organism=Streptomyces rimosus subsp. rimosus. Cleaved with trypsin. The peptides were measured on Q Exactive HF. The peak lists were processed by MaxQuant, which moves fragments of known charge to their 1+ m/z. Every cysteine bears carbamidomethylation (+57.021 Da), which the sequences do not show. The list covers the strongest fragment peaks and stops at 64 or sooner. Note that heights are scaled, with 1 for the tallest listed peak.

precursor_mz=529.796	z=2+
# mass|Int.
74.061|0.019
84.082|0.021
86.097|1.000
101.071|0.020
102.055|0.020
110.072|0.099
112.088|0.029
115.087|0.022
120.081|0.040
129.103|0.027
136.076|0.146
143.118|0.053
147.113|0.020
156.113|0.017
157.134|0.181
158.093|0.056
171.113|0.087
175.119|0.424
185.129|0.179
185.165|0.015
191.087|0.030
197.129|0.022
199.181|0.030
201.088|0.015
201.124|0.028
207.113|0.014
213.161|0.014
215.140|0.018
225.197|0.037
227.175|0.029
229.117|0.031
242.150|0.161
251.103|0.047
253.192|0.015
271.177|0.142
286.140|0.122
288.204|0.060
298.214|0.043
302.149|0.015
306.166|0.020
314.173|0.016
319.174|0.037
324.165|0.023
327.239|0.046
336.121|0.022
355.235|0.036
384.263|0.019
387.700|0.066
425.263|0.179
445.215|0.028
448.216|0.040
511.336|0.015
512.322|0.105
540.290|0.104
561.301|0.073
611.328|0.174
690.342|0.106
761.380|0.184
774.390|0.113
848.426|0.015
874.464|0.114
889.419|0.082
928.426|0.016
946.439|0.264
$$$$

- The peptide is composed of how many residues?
  10 residues in total.

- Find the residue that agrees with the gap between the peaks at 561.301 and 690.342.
  A difference of 129.041 is observed; it matches glutamate (E), residue mass 129.043.

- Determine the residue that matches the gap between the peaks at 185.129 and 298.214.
  For a gap of 113.085, the match is leucine or isoleucine (L/I), with residue mass 113.084.

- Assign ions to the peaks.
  {"175.119": "y(1)", "319.174": "y(3)", "448.216": "y(4)", "561.301": "y(5)", "690.342": "y(6)", "761.380": "y(7)", "874.464": "y(8)", "185.129": "b(2)", "298.214": "b(3)", "158.093": "y(1)-NH3", "302.149": "y(3)-NH3", "157.134": "a(2)", "199.181": "LL-CO internal", "201.088": "AE internal", "227.175": "LL internal", "314.173": "LAE internal", "86.097": "L/I immonium", "102.055": "E immonium", "112.088": "R-NH3 immonium"}

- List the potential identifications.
  ALLAELESGR, almost certain

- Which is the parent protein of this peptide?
  Glyoxylate/hydroxypyruvate reductase A (ghrA, A0ABY3Z2U6), residues 244 to 253.

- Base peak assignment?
  Peak at m/z 86.097, assigned L/I immonium: the immonium ion of leucine or isoleucine.

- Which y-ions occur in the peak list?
  y1, y3, y4, y5, y6, y7 and y8.